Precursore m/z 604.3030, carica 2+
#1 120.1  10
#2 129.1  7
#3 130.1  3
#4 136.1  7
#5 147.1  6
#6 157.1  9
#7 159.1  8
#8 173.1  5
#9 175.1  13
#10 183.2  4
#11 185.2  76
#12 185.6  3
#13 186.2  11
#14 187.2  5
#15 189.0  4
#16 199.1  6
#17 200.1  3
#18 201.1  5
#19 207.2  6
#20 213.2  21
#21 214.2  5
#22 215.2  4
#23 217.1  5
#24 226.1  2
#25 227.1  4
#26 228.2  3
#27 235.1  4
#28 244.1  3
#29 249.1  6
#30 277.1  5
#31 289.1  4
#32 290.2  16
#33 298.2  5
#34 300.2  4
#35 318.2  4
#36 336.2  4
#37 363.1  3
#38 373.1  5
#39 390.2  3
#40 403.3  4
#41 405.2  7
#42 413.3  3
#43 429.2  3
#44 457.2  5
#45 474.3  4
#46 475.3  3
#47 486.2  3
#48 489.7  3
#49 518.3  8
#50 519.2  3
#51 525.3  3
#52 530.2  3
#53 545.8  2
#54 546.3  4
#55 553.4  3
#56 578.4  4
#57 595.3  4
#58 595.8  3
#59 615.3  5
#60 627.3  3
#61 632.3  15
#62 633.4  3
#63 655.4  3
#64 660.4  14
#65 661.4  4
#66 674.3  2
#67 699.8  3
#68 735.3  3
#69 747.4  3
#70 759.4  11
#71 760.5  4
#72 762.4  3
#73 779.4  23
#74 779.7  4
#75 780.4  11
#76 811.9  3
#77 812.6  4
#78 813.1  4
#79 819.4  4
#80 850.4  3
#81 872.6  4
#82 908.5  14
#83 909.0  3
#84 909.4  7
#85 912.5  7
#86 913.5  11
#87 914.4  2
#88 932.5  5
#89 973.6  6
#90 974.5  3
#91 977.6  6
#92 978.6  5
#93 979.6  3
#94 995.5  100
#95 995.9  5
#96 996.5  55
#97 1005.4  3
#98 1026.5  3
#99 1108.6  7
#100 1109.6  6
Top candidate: VLSEFNLDDR [99%]
Mods: none; Formula: C52H82N14O19; Monoisotopic mass: 1206.5881 Da; Precursor error: +2.8 ppm; Backbone bonds with an ion: 9 of 9; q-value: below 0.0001; Protein: ORC1-type DNA replication protein (Nmar_1683, A9A2Q2); Organism: Nitrosopumilus maritimus; Measured neutral mass: 1206.591 Da
What each peak is:
ion	m/z
Imm-F	120.1
y1-H2O	157.1
y1	175.1
a2	185.2
b2	213.2
y2	290.2
b3	300.2
y3	405.2
b4	429.2
y4	518.3
y4 isotope	519.2
y5-NH3	615.3
y5	632.3
y5 isotope	633.4
y6-NH3	762.4
y6	779.4
y7	908.5
y8-H2O	977.6
y8-H2O isotope	978.6
y8	995.5
y9	1108.6

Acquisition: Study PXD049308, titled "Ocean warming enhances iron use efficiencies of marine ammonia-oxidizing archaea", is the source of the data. The sample material stems from Nitrosopumilus maritimus SCM1. The sample: strain: SCM1; material: whole cells; medium: trace metal clean medium with 1 mM ammonia. The digesting enzyme was trypsin. The spectra were recorded on Orbitrap Fusion. Fragments were measured at unit resolution, so match them within 0.5 m/z.